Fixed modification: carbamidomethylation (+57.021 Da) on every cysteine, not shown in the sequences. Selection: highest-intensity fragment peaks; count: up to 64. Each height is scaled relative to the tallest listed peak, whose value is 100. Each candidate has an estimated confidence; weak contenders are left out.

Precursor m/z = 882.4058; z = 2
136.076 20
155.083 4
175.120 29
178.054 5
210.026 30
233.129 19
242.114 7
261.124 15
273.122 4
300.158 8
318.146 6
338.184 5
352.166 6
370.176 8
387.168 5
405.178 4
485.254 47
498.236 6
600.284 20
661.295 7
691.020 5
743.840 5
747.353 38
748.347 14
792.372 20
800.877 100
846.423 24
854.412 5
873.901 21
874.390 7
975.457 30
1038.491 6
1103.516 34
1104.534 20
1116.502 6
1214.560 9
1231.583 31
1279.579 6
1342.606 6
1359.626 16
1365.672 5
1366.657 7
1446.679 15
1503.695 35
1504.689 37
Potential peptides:
  YPGSQQQEVFDFYR | almost certain
Elemental formula: C81H110N20O25
Calculated mass: 1762.7951 Da
Intensity explained: 84%
Bonds covered: 13 of 13
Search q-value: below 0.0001
Observed mass: 1762.797 Da
Residues whose order the peaks leave open: none
Peak assignments: [(800.877, "y13²⁺"), (485.254, "y3"), (747.353, "y5"), (1504.689, "y12 isotope"), (1503.695, "y12"), (1103.516, "y8"), (1231.583, "y9"), (975.457, "y7"), (175.120, "y1"), (846.423, "y6"), (873.901, "parent-NH3²⁺"), (792.372, "y13-NH3²⁺"), (136.076, "immonium Y"), (600.284, "y4"), (233.129, "a2"), (1359.626, "y10"), (1446.679, "y11"), (261.124, "b2"), (1214.560, "y9-NH3"), (370.176, "internal PGSQ"), (242.114, "internal PGS"), (661.295, "b6"), (318.146, "b3"), (498.236, "internal PGSQQ"), (1279.579, "b11"), (1342.606, "y10-NH3"), (743.840, "y12-NH3²⁺"), (338.184, "y2"), (387.168, "b4-H2O"), (155.083, "internal PG"), (405.178, "b4"), (273.122, "internal GSQ")]

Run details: Proteins were subjected to digestion with trypsin. Note that the instrument was Q Exactive.